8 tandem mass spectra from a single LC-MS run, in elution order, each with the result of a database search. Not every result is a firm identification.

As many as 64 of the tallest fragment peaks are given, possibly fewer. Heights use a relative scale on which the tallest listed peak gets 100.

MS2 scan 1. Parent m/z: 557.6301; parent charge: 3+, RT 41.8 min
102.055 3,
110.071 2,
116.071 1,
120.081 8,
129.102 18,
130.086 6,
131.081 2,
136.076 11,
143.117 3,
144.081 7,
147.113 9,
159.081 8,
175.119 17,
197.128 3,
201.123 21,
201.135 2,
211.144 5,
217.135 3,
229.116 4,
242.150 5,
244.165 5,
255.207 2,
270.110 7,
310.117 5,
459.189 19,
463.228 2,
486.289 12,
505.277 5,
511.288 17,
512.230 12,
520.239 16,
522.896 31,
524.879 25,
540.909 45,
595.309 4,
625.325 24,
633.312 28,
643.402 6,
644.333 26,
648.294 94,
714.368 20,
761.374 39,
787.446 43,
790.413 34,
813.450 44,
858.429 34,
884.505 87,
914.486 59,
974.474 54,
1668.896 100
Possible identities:
1. KIPM(ox)VDLPLGATEDR: probable, 90%
Theoretical neutral mass: 1669.8709 Da
Cleavages seen: 5 of 14
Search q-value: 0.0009
Observed mass: 1669.868 Da
Order not fixed by the main ion series: K1-L7, G10-A11, T12-D14
Ions assigned:
102.055 3 <immonium E>,
110.071 2 <?>,
116.071 1 <?>,
120.081 8 <?>,
129.102 18 <?>,
130.086 6 <?>,
131.081 2 <?>,
136.076 11 <?>,
143.117 3 <?>,
144.081 7 <?>,
147.113 9 <?>,
159.081 8 <?>,
175.119 17 <y1>,
197.128 3 <?>,
201.123 21 <?>,
201.135 2 <?>,
211.144 5 <?>,
217.135 3 <?>,
229.116 4 <?>,
242.150 5 <internal LGA>,
244.165 5 <?>,
255.207 2 <?>,
270.110 7 <?>,
310.117 5 <?>,
459.189 19 <internal PM(ox)VD>,
463.228 2 <?>,
486.289 12 <?>,
505.277 5 <?>,
511.288 17 <?>,
512.230 12 <?>,
520.239 16 <y4>,
522.896 31 <?>,
524.879 25 <?>,
540.909 45 <?>,
595.309 4 <?>,
625.325 24 <?>,
633.312 28 <?>,
643.402 6 <?>,
644.333 26 <?>,
648.294 94 <y6>,
714.368 20 <?>,
761.374 39 <y7>,
787.446 43 <?>,
790.413 34 <?>,
813.450 44 <b7>,
858.429 34 <y8>,
884.505 87 <?>,
914.486 59 <?>,
974.474 54 <?>,
1668.896 100 <?>

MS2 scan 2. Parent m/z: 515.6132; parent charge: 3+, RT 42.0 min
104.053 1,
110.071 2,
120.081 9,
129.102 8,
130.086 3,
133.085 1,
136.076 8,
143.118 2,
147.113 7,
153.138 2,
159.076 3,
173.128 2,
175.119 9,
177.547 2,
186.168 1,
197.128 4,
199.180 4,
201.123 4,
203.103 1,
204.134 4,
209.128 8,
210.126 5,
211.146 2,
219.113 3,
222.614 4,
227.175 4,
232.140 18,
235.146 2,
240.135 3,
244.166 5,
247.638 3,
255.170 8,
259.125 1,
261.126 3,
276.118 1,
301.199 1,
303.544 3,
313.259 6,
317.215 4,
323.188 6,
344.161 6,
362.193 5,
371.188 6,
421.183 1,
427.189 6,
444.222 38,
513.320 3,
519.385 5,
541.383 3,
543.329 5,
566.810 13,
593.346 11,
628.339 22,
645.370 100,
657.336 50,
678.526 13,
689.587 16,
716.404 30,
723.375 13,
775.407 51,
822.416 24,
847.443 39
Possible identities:
1. GAGKPM(ox)VLFAIPDGR: probable, 90%
Theoretical neutral mass: 1543.8181 Da
Cleavages seen: 6 of 14
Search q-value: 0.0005
Protein: glutamate--tRNA ligase (CHLRE_11g467547v5, A8JF35)
Location: 733-747
Observed mass: 1543.818 Da
Order not fixed by the main ion series: G1-V7, A10-I11, P12-D13
Ions assigned:
104.053 1 <immonium M>,
110.071 2 <?>,
120.081 9 <immonium F>,
129.102 8 <?>,
130.086 3 <?>,
133.085 1 <?>,
136.076 8 <?>,
143.118 2 <?>,
147.113 7 <?>,
153.138 2 <?>,
159.076 3 <?>,
173.128 2 <?>,
175.119 9 <y1>,
177.547 2 <?>,
186.168 1 <?>,
197.128 4 <?>,
199.180 4 <?>,
201.123 4 <?>,
203.103 1 <?>,
204.134 4 <?>,
209.128 8 <?>,
210.126 5 <?>,
211.146 2 <?>,
219.113 3 <?>,
222.614 4 <y4^2+>,
227.175 4 <?>,
232.140 18 <y2>,
235.146 2 <?>,
240.135 3 <?>,
244.166 5 <?>,
247.638 3 <?>,
255.170 8 <?>,
259.125 1 <?>,
261.126 3 <?>,
276.118 1 <?>,
301.199 1 <?>,
303.544 3 <?>,
313.259 6 <?>,
317.215 4 <?>,
323.188 6 <?>,
344.161 6 <internal PM(ox)V>,
362.193 5 <?>,
371.188 6 <?>,
421.183 1 <?>,
427.189 6 <y4-NH3>,
444.222 38 <y4>,
513.320 3 <?>,
519.385 5 <?>,
541.383 3 <?>,
543.329 5 <?>,
566.810 13 <?>,
593.346 11 <?>,
628.339 22 <y6>,
645.370 100 <?>,
657.336 50 <b7>,
678.526 13 <?>,
689.587 16 <?>,
716.404 30 <?>,
723.375 13 <?>,
775.407 51 <y7>,
822.416 24 <?>,
847.443 39 <?>

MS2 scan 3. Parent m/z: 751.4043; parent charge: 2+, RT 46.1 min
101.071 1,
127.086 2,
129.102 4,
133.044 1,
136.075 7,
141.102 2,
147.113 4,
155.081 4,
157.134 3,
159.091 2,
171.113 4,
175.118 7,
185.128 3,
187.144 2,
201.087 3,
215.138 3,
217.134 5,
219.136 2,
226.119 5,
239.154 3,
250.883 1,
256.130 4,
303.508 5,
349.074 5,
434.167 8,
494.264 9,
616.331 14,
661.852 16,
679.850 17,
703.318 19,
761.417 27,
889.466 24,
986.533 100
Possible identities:
1. ITGPFPGAPAVSYPK: probable, 90%
Theoretical neutral mass: 1500.7977 Da
Cleavages seen: 6 of 14
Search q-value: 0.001
Protein: RING-type E3 ubiquitin transferase (CHLRE_03g173900v5, A8IE95)
Location: 159-173
Observed mass: 1500.794 Da
Order not fixed by the main ion series: I1-T2, G3-F5, G7-A8, P9-V11, S12-P14
Ions assigned:
101.071 1 <?>,
127.086 2 <internal GP-CO>,
129.102 4 <y1-H2O>,
133.044 1 <?>,
136.075 7 <immonium Y>,
141.102 2 <?>,
147.113 4 <y1>,
155.081 4 <internal GP>,
157.134 3 <?>,
159.091 2 <?>,
171.113 4 <internal AV>,
175.118 7 <?>,
185.128 3 <?>,
187.144 2 <a2>,
201.087 3 <?>,
215.138 3 <b2>,
217.134 5 <?>,
219.136 2 <?>,
226.119 5 <internal PGA>,
239.154 3 <?>,
250.883 1 <?>,
256.130 4 <internal TGP>,
303.508 5 <?>,
349.074 5 <?>,
434.167 8 <?>,
494.264 9 <y4>,
616.331 14 <?>,
661.852 16 <?>,
679.850 17 <?>,
703.318 19 <?>,
761.417 27 <y7>,
889.466 24 <y9>,
986.533 100 <y10>

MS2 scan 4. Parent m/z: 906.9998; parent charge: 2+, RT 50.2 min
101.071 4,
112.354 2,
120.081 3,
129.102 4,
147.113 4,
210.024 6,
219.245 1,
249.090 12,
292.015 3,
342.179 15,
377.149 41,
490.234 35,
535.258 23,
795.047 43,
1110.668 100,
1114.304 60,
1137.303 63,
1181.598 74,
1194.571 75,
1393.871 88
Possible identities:
1. TM(ox)QIVNPEGQLVAVAVK: probable, 90%
Theoretical neutral mass: 1811.9815 Da
Cleavages seen: 4 of 16
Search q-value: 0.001
Protein: Uncharacterized protein (CHLRE_03g206750v5, A0A2K3DYY4)
Location: 182-198
Observed mass: 1811.985 Da
Order not fixed by the main ion series: T1-M2, V5-V16
Ions assigned:
101.071 4 <immonium Q>,
112.354 2 <?>,
120.081 3 <?>,
129.102 4 <y1-H2O>,
147.113 4 <y1>,
210.024 6 <?>,
219.245 1 <?>,
249.090 12 <b2>,
292.015 3 <?>,
342.179 15 <?>,
377.149 41 <b3>,
490.234 35 <b4>,
535.258 23 <?>,
795.047 43 <?>,
1110.668 100 <?>,
1114.304 60 <?>,
1137.303 63 <?>,
1181.598 74 <?>,
1194.571 75 <?>,
1393.871 88 <?>

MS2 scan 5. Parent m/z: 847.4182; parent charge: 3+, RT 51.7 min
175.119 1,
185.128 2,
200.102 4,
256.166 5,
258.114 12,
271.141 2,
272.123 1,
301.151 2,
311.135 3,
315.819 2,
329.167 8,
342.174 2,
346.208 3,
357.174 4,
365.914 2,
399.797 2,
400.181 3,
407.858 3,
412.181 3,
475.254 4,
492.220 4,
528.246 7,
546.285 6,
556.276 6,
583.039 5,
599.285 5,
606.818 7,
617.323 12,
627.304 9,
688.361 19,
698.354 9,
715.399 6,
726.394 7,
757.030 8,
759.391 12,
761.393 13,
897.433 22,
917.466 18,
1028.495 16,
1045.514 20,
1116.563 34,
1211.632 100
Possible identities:
1. AGEVQAAAAGAAEQAQAQASAAAAEAQK: secure, 99%
Theoretical neutral mass: 2539.2263 Da
Cleavages seen: 15 of 27
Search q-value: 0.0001
Protein: ADP-ribosylglycohydrolase (CHLRE_11g477950v5, A0A2K3D8I0)
Location: 616-643
Observed mass: 2539.233 Da
Order not fixed by the main ion series: A1-V4, A9-A11, A12-Q16, A19-S20, A26-K28
Ions assigned:
175.119 1 <?>,
185.128 2 <?>,
200.102 4 <internal QA>,
256.166 5 <?>,
258.114 12 <?>,
271.141 2 <internal QAA>,
272.123 1 <internal AAE>,
301.151 2 <internal ASAA>,
311.135 3 <?>,
315.819 2 <?>,
329.167 8 <?>,
342.174 2 <internal QAAA>,
346.208 3 <y3>,
357.174 4 <b4>,
365.914 2 <?>,
399.797 2 <?>,
400.181 3 <internal AAEQ>,
407.858 3 <?>,
412.181 3 <?>,
475.254 4 <y4>,
492.220 4 <?>,
528.246 7 <?>,
546.285 6 <y5>,
556.276 6 <b6>,
583.039 5 <?>,
599.285 5 <?>,
606.818 7 <?>,
617.323 12 <y6>,
627.304 9 <b7>,
688.361 19 <y7>,
698.354 9 <b8>,
715.399 6 <?>,
726.394 7 <?>,
757.030 8 <?>,
759.391 12 <y8>,
761.393 13 <?>,
897.433 22 <b11>,
917.466 18 <y10>,
1028.495 16 <y23^2+>,
1045.514 20 <y11>,
1116.563 34 <y12>,
1211.632 100 <?>

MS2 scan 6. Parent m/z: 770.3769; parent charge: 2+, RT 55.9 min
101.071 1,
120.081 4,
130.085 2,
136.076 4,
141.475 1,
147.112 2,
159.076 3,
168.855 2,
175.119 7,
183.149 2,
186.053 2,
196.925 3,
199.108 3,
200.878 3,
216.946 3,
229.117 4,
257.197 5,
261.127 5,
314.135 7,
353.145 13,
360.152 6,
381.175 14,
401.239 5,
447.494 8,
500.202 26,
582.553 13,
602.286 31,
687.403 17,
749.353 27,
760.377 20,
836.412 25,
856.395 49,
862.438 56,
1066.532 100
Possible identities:
1. DISGTPLGDAYGFAR: probable, 90%
Theoretical neutral mass: 1538.7365 Da
Cleavages seen: 4 of 14
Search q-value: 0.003
Protein: Serine/threonine-protein phosphatase (CHLRE_01g050850v5, A0A2K3E839)
Location: 235-249
Observed mass: 1538.739 Da
Order not fixed by the main ion series: D1-I2, S3-T5, P6-D9, A10-A14
Ions assigned:
101.071 1 <?>,
120.081 4 <immonium F>,
130.085 2 <?>,
136.076 4 <immonium Y>,
141.475 1 <?>,
147.112 2 <?>,
159.076 3 <?>,
168.855 2 <?>,
175.119 7 <y1>,
183.149 2 <?>,
186.053 2 <?>,
196.925 3 <?>,
199.108 3 <?>,
200.878 3 <?>,
216.946 3 <?>,
229.117 4 <b2>,
257.197 5 <?>,
261.127 5 <?>,
314.135 7 <?>,
353.145 13 <?>,
360.152 6 <?>,
381.175 14 <?>,
401.239 5 <?>,
447.494 8 <?>,
500.202 26 <?>,
582.553 13 <?>,
602.286 31 <?>,
687.403 17 <?>,
749.353 27 <?>,
760.377 20 <?>,
836.412 25 <?>,
856.395 49 <b9>,
862.438 56 <?>,
1066.532 100 <y10>

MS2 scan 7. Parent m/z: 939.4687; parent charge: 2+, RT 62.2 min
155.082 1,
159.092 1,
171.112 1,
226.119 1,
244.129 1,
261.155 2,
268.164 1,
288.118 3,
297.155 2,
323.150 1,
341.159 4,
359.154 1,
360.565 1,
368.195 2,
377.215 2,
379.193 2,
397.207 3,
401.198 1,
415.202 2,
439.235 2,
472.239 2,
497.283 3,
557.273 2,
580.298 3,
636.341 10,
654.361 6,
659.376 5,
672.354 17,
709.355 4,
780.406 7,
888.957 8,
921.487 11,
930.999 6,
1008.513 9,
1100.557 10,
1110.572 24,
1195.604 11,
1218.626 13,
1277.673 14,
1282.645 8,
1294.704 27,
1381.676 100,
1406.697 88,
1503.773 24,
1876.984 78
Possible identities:
1. TADLAPDSVLDAATGAYAR: probable, 90%
Theoretical neutral mass: 1876.9167 Da
Cleavages seen: 7 of 18
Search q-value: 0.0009
Protein: Methyltransferase domain-containing protein (CHLRE_01g051000v5, A8HNF0)
Location: 363-381
Observed mass: 1876.923 Da
Order not fixed by the main ion series: A2-D3, P6-V9, L10-D11, A13-R19
Ions assigned:
155.082 1 <b2-H2O>,
159.092 1 <?>,
171.112 1 <?>,
226.119 1 <internal AAT-H2O>,
244.129 1 <internal AAT>,
261.155 2 <?>,
268.164 1 <?>,
288.118 3 <b3>,
297.155 2 <?>,
323.150 1 <?>,
341.159 4 <?>,
359.154 1 <internal DAAT>,
360.565 1 <?>,
368.195 2 <?>,
377.215 2 <?>,
379.193 2 <?>,
397.207 3 <internal DLAP>,
401.198 1 <b4>,
415.202 2 <?>,
439.235 2 <?>,
472.239 2 <b5>,
497.283 3 <?>,
557.273 2 <?>,
580.298 3 <?>,
636.341 10 <?>,
654.361 6 <?>,
659.376 5 <?>,
672.354 17 <?>,
709.355 4 <y7>,
780.406 7 <y8>,
888.957 8 <y18^2+>,
921.487 11 <?>,
930.999 6 <?>,
1008.513 9 <y10>,
1100.557 10 <?>,
1110.572 24 <?>,
1195.604 11 <?>,
1218.626 13 <?>,
1277.673 14 <?>,
1282.645 8 <?>,
1294.704 27 <?>,
1381.676 100 <?>,
1406.697 88 <y14>,
1503.773 24 <?>,
1876.984 78 <?>

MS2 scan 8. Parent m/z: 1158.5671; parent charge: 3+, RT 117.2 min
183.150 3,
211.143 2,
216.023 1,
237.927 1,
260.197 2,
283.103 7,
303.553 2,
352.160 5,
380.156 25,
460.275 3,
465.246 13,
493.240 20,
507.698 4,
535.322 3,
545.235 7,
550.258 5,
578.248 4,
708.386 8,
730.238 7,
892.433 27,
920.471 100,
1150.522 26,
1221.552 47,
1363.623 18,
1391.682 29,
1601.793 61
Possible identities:
1. ANGGPLGEGLDPLHPGGAFDPLGLADDPDTFAELK: uncertain, 60%
2. other: uncertain, 40%
Observed mass: 3472.679 Da
Ions assigned:
183.150 3 <internal PL-CO>,
211.143 2 <internal PL>,
216.023 1 <?>,
237.927 1 <?>,
260.197 2 <y2>,
283.103 7 <b4-NH3>,
303.553 2 <?>,
352.160 5 <?>,
380.156 25 <b5-NH3>,
460.275 3 <y4>,
465.246 13 <?>,
493.240 20 <b6-NH3>,
507.698 4 <?>,
535.322 3 <?>,
545.235 7 <internal PGGAFD>,
550.258 5 <b7-NH3>,
578.248 4 <?>,
708.386 8 <y6>,
730.238 7 <?>,
892.433 27 <?>,
920.471 100 <y8>,
1150.522 26 <y10>,
1221.552 47 <y11>,
1363.623 18 <?>,
1391.682 29 <y13>,
1601.793 61 <y15>

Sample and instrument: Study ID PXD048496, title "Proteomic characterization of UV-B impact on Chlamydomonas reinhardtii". The origin of the sample is Chlamydomonas reinhardtii. Cells disrupted with glass beads; membrane-enriched pellet solubilized in SDS/Laemmli, stacked in NuPAGE gel, in-gel trypsin digestion; nanoLC-MS/MS on a C18 column with 120-min gradient, Q Exactive HF, label-free. Conditions of this sample: material: cells, membrane-enriched pellet; treatment: UV-B; time: 16 h; medium: High Salt Medium. Enzyme used for proteolysis: trypsin. Instrument = Q Exactive HF.